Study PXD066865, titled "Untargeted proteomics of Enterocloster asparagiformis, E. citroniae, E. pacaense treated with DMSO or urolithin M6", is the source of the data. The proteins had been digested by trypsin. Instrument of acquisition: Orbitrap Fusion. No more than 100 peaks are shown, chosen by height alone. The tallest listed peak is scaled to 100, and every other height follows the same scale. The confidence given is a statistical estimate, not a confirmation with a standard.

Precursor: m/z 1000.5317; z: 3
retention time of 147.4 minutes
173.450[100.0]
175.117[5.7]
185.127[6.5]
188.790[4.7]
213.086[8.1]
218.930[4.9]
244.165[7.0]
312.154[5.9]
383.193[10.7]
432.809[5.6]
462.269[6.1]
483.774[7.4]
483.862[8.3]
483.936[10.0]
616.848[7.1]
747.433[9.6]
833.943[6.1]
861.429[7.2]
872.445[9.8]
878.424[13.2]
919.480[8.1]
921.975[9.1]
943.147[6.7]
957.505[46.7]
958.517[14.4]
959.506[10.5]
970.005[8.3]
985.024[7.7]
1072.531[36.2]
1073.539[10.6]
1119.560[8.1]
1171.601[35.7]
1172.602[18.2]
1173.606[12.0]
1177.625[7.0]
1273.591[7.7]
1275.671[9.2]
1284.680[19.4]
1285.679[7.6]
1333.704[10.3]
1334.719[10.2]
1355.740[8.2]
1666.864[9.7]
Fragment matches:
244.165 y(2) +PK
957.505 y(9)
1072.531 y(10) +D
1171.601 y(11) +V
1284.680 y(12) +I
1666.864 y(16)
833.943 y(16)²⁺
462.269 b(4)
1333.704 b(12)
312.154 internal PDV
383.193 internal PDVA
958.517 y(9) 13C
1073.539 y(10) 13C
1172.602 y(11) 13C
1173.606 y(11) 13C2
1285.679 y(12) 13C
Likeliest peptide: GIKYPLADFNITPDVAIVDPALAETMPK
Conf.: 90%
Modifications: none; Calculated mass: 2998.5725 Da; Error: +0.2 ppm; Bonds covered: 7 of 27; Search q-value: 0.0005; Neutral mass: 2998.573 Da; Residues the ladder does not order: G1-Y4, P5-T12, P13-A16, P20-M26, P27-K28